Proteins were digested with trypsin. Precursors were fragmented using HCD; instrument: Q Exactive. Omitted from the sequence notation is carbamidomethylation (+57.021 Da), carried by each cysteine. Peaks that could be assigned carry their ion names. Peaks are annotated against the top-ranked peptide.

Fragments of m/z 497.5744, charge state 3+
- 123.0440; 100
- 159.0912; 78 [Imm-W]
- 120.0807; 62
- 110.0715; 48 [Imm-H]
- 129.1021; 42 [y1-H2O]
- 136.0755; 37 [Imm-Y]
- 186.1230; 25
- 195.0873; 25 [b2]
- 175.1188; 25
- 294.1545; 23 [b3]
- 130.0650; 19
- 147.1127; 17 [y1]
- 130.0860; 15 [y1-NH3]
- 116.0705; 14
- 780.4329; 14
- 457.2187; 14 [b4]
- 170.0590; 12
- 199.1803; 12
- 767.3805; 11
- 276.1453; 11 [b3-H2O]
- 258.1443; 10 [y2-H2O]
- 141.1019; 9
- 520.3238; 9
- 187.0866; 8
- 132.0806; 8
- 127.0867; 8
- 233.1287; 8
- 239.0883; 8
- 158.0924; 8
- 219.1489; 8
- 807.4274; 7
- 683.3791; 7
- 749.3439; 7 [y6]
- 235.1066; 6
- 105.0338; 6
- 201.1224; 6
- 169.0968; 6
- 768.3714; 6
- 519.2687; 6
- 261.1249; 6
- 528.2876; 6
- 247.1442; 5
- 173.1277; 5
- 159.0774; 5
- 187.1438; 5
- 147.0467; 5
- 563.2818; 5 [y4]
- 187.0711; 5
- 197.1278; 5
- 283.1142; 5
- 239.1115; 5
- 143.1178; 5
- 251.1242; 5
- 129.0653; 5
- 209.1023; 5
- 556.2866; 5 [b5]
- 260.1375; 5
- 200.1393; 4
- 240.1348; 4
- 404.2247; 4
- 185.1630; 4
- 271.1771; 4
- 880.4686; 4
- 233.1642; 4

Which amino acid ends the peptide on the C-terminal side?
Lysine, K.

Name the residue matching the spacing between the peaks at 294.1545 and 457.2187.
The match is tyrosine (Y): gap 163.0642, residue mass 163.0633.

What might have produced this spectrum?
1) HGVYVWGETWEK (confident, 99%)